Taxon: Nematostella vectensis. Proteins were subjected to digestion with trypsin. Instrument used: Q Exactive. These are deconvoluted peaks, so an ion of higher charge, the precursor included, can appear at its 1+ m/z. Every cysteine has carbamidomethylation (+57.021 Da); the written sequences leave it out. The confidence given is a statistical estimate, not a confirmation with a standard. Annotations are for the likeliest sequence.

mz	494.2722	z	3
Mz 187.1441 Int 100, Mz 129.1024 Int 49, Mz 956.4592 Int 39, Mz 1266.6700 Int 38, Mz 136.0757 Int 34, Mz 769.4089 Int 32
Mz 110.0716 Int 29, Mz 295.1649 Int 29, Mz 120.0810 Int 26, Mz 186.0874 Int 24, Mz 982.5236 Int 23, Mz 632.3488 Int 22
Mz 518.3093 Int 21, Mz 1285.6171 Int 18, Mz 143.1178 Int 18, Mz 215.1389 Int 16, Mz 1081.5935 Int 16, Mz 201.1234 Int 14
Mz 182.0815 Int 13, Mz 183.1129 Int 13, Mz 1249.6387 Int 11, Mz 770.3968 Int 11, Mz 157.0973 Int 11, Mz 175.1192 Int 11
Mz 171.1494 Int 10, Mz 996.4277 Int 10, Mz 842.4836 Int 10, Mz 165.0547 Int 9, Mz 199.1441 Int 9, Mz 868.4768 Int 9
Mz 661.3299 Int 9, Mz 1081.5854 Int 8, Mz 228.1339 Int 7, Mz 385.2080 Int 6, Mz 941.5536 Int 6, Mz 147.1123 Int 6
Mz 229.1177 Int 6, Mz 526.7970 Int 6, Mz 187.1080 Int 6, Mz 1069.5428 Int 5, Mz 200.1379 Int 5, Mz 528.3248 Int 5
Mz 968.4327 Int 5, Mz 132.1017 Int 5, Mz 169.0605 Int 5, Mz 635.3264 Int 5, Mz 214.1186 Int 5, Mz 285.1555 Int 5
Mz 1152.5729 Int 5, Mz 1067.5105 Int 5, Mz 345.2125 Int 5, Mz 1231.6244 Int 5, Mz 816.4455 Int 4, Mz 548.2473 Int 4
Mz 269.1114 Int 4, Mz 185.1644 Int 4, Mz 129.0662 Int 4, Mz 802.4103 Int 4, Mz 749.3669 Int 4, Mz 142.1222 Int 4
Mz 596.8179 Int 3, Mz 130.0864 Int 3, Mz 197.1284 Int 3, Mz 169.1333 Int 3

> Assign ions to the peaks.
175.1192,y1 +R
518.3093,y4 +PFV
632.3488,y5 +N
769.4089,y6 +H
385.2080,y6^2
868.4768,y7 +V
982.5236,y8 +N
1081.5935,y9 +V
1266.6700,y11 +GQ
215.1389,b2 +TL
596.8179,y10-NH3^2
1249.6387,y11-NH3
197.1284,b2-H2O
187.1441,a2
186.0874,internal GQ
200.1379,internal QV-CO
214.1186,internal VN
228.1339,internal QV
285.1555,internal GQV
110.0716,imm H
120.0810,imm F

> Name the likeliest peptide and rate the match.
{"TLGQVNVHNPFVR": "very strong"}